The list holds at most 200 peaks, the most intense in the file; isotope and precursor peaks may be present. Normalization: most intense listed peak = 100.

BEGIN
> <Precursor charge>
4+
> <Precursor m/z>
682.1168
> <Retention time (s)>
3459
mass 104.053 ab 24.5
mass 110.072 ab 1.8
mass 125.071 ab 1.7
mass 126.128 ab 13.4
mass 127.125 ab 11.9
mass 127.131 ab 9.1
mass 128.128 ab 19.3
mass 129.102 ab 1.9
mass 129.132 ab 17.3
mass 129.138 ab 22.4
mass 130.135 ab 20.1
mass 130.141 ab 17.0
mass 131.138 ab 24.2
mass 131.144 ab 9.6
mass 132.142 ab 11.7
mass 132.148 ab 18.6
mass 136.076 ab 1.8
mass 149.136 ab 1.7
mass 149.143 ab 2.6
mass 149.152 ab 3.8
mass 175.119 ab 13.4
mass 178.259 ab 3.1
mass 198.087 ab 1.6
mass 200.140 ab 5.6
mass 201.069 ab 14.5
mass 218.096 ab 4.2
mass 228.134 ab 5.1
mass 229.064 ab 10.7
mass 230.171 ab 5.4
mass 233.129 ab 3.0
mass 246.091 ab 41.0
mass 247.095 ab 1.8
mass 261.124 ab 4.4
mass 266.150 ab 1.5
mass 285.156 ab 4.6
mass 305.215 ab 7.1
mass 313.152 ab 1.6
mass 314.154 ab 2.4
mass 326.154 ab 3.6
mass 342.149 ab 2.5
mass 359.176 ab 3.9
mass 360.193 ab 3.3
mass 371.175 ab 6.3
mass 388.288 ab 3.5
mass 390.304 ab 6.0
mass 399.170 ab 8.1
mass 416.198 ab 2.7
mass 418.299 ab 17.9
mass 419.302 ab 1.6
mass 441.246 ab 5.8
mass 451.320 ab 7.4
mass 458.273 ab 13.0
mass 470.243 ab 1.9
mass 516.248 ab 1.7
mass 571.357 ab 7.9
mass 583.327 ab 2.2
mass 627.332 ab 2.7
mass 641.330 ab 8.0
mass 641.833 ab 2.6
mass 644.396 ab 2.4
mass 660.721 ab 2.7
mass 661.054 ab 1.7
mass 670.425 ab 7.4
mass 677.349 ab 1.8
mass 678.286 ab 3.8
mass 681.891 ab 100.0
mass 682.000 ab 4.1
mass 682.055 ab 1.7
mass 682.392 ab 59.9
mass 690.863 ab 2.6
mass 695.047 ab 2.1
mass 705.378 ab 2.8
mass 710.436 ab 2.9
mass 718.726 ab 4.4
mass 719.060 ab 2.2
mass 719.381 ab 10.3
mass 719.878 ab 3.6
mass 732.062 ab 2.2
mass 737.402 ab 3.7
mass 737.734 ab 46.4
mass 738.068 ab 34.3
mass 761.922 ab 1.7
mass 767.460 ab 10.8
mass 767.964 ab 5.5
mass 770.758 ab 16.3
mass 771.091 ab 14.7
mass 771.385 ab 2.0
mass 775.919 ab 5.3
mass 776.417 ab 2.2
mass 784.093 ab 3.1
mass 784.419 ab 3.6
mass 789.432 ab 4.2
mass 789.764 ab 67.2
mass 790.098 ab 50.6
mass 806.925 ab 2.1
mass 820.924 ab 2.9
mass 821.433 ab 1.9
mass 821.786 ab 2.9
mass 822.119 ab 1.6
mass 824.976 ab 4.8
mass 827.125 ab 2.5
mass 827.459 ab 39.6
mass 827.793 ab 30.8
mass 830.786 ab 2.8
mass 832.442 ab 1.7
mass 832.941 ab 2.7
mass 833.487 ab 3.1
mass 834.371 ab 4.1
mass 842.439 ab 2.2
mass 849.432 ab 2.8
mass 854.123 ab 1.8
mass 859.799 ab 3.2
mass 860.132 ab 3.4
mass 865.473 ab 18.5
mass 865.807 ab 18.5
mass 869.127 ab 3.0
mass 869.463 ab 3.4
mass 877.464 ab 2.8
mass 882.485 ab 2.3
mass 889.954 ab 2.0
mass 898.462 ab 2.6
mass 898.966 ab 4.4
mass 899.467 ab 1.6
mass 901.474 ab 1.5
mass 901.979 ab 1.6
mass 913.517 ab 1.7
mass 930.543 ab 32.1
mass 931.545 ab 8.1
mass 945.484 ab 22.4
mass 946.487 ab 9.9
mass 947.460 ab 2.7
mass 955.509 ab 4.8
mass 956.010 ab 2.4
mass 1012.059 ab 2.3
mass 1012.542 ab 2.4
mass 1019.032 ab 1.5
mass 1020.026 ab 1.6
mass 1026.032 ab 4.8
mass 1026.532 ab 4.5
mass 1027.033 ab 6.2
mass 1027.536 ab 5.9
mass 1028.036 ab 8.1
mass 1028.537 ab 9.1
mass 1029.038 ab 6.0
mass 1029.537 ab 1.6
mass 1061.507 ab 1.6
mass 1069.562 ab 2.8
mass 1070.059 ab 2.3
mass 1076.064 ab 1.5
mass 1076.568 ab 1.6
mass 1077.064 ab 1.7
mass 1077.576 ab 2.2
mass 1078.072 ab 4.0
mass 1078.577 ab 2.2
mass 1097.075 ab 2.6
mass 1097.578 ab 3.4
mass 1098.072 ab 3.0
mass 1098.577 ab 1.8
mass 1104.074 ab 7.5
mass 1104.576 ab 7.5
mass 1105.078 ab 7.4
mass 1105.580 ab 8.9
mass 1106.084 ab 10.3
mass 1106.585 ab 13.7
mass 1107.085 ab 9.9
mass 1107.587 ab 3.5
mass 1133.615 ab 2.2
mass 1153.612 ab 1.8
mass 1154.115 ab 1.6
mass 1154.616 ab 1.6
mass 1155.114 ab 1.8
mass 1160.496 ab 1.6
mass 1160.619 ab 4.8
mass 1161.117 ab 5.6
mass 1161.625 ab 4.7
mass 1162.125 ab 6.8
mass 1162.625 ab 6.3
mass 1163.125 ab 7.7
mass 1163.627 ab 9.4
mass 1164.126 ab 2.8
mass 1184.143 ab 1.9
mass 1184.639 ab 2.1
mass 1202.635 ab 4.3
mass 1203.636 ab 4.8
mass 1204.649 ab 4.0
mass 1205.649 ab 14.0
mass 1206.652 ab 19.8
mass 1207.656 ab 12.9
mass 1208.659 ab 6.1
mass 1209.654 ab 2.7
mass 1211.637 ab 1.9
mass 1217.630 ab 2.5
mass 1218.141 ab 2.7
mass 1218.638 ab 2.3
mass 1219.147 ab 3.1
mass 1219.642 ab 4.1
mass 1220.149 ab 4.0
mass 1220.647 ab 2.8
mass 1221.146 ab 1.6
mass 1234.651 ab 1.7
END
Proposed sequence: MNLGVGAYRDDNGK(+304.21)PYVLPSVR (prob. 99%)
Modifications: a TMTpro tag on K14; Monoisotopic mass: 2724.4342 Da; Mass error: +1.4 ppm; Matched intensity: 53%; Backbone bonds with an ion: 17 of 21; Source protein: Aspartate aminotransferase, mitochondrial (Got2, P05202); Residues: 60-81; Organism: Mus musculus; Stretches of unproven order: Y8-R9, G13-K14, P19-V21
Ion assignments: 789.764 y19³⁺, 790.098 y19³⁺ iso1, 737.734 y17³⁺, 246.091 b2, 827.459 y20³⁺, 738.068 y17³⁺ iso1, 930.543 y8, 827.793 y20³⁺ iso1, 104.053 immonium M, 131.138 reporter ion, 129.138 reporter ion, 130.135 reporter ion, 128.128 reporter ion, 132.148 reporter ion, 865.473 y21³⁺, 865.807 y21³⁺ iso1, 129.132 reporter ion, 130.141 reporter ion, 770.758 y18³⁺, 771.091 y18³⁺ iso1, 175.119 y1, 126.128 reporter ion, 458.273 y4, 127.125 reporter ion, 132.142 reporter ion, 767.460 y11²⁺, 229.064 b2-NH3, 131.144 reporter ion, 127.131 reporter ion, 931.545 y8 iso1, 399.170 b4-NH3, 571.357 y5, 670.425 y6, 305.215 tag ion, 441.246 y4-NH3, 200.140 internal-NL-CO, 767.964 y11²⁺ iso1, 228.134 internal-NL, 824.976 y12²⁺, 285.156 internal-NLG, 898.966 b14²⁺ iso1, 718.726 y16³⁺, 261.124 internal-PY, 218.096 a2, 359.176 b3, 360.193 internal-PYV, 1219.147 b20-H2O²⁺ iso3, 833.487 y7, 233.129 internal-PY-CO, 710.436 y10²⁺, 416.198 b4, 1218.141 b20-H2O²⁺ iso1, 898.462 b14²⁺, 342.149 b3-NH3, 1217.630 b20-H2O²⁺, 882.485 y13²⁺, 1218.638 b20-H2O²⁺ iso2, 719.060 y16³⁺ iso1, 695.047 y15³⁺, 1184.639 y19²⁺ iso1, 889.954 b14-NH3²⁺, 1184.143 y19²⁺, 247.095 b2 iso1, 136.076 immonium Y, 913.517 y8-NH3, 899.467 b14²⁺ iso2

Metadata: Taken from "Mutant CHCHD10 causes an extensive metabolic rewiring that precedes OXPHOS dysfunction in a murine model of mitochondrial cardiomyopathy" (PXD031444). Sample origin: Mus musculus. Conditions of this sample: material: heart. Proteolysis: trypsin. Spectra from Orbitrap Fusion Lumos, fragmentation method HCD.